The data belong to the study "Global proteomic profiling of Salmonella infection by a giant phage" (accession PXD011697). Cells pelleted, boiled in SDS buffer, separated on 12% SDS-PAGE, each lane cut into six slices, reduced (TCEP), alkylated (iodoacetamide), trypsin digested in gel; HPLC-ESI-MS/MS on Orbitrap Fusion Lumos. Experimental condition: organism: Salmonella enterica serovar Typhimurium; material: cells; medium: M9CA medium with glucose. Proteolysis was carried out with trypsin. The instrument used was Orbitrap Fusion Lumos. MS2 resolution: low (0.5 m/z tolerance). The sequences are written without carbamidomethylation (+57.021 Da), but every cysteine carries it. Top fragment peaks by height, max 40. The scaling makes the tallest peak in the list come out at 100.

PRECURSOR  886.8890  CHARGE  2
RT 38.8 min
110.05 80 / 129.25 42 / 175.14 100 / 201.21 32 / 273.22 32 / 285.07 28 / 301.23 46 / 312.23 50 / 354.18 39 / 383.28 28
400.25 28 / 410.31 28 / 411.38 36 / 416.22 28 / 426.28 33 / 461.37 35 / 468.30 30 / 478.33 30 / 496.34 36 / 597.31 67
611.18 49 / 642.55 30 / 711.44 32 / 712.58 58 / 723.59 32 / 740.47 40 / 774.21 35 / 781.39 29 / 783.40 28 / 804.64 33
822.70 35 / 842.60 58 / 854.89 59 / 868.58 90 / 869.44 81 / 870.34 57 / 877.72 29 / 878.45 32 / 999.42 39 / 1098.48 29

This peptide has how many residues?
16 residues in total.

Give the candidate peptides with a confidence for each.
FGM[Oxidation]HADVESADGEVHR [confident]

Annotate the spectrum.
175.14 [y1] | 312.23 [y2] | 411.38 [y3] | 597.31 [y5] | 712.58 [y6] | 783.40 [y7] | 999.42 [y9] | 1098.48 [y10] | 711.44 [y13(2+)] | 774.21 [b7] | 877.72 [p-H2O(2+)] | 110.05 [imm H]

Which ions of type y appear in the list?
y1, y2, y3, y5, y6, y7, y9, y10 and y13.

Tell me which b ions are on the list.
b7.